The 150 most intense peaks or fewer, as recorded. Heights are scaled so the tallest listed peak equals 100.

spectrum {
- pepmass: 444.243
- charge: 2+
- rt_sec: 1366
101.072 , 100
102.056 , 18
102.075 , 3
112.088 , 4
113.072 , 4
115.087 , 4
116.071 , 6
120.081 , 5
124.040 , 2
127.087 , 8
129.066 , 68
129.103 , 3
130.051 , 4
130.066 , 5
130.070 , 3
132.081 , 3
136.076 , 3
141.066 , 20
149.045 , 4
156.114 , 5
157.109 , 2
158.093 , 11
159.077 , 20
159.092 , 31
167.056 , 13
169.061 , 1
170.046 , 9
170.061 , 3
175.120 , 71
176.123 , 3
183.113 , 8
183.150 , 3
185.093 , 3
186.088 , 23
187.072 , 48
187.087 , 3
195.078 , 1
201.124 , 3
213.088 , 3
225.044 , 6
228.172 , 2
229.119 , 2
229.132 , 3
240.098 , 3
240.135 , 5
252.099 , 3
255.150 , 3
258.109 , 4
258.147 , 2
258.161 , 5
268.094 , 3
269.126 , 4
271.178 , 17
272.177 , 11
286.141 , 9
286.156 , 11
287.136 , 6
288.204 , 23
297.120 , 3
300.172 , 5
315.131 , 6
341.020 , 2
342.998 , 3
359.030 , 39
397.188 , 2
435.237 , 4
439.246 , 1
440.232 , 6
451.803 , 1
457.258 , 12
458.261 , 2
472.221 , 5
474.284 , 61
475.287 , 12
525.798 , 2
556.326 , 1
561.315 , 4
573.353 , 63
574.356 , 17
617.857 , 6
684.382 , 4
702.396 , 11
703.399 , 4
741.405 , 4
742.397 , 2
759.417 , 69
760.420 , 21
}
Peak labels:
y1 +R: 175.120
y2 +L: 288.204
y3 +W: 474.284
y4 +V: 573.353
y5 +E: 702.396
y6 +G: 759.417
b2 +GA: 129.066
b3 +G: 186.088
b4 +E: 315.131
y1-H2O: 157.109
y2-NH3: 271.178
y3-NH3: 457.258
y4-NH3: 556.326
y5-H2O: 684.382
y6-H2O: 741.405
y6-NH3: 742.397
b4-H2O: 297.120
a2: 101.072
a3: 158.093
a4: 287.136
p-H2O++: 435.237
GE-CO internal: 159.077
GE-H2O internal: 169.061
GE internal: 187.072
EV-CO internal: 201.124
EV internal: 229.119
AGE-H2O internal: 240.098
AGE internal: 258.109
VW-CO internal: 258.161
WL-CO internal: 272.177
GEV internal: 286.141
VW internal: 286.156
WL internal: 300.172
GEVW internal: 472.221
Imm-E: 102.056
Imm-R-NH3: 112.088
Imm-W: 159.092
a2 iso1: 102.075
y1 iso1: 176.123
y3-NH3 iso1: 458.261
y3 iso1: 475.287
y4 iso1: 574.356
y5 iso1: 703.399
y6 iso1: 760.420
ID: GAGEVWLR [0.99]
Molecular formula: C40H62N12O11
Calculated monoisotopic mass: 886.4661 Da
Matched intensity: 78%
Cleavages seen: 6 of 7
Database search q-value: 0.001
Organism: Homo sapiens
Order not fixed by the main ion series: G1-A2

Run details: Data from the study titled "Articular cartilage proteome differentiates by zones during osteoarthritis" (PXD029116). The sample was obtained from Homo sapiens. enzyme=trypsin. Data acquired on Q Exactive.